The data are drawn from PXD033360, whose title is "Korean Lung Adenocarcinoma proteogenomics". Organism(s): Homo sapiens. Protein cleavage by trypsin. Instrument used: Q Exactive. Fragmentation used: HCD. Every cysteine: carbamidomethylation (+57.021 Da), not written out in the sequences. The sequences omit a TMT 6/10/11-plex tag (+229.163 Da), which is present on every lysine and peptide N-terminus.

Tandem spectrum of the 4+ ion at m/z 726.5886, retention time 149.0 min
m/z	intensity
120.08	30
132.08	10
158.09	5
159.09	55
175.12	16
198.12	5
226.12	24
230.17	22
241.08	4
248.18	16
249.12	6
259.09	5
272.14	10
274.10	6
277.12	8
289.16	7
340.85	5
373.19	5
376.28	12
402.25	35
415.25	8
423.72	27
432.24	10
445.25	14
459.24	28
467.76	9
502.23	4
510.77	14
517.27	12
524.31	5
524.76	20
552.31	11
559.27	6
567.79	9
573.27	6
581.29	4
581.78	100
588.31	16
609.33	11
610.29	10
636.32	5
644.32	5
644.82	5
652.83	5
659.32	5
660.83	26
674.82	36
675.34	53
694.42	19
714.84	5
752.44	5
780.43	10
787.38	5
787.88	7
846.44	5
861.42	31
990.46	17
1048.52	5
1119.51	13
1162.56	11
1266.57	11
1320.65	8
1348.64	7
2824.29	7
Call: ANHGPGM[Oxidation]AMNWPQFEEWSADLNR - 0.50 / ANHGPGMAM[Oxidation]NWPQFEEWSADLNR - 0.45
Too few site-determining ions to place the modification firmly.
Protein: Protein kinase C and casein kinase substrate in neurons protein 2 (PACSIN2, Q9UNF0)
Peak annotations for the leading candidate:
159.09	imm W
675.34	y6
402.25	y3
861.42	y7
120.08	imm F
230.17	whole tag
990.46	y8
175.12	y1
588.31	y5
1119.51	y9
517.27	y4
609.33	b4
1266.57	y10
1162.56	b10-CH4SO
552.31	b3
272.14	y2-NH3
415.25	b2
289.16	y2
1348.64	b11-CH4SO
274.10	internal SAD
846.44	b7-CH4SO
1048.52	b9-CH4SO
373.19	internal PQF
158.09	y1-NH3
524.31	a3
502.23	internal PQFE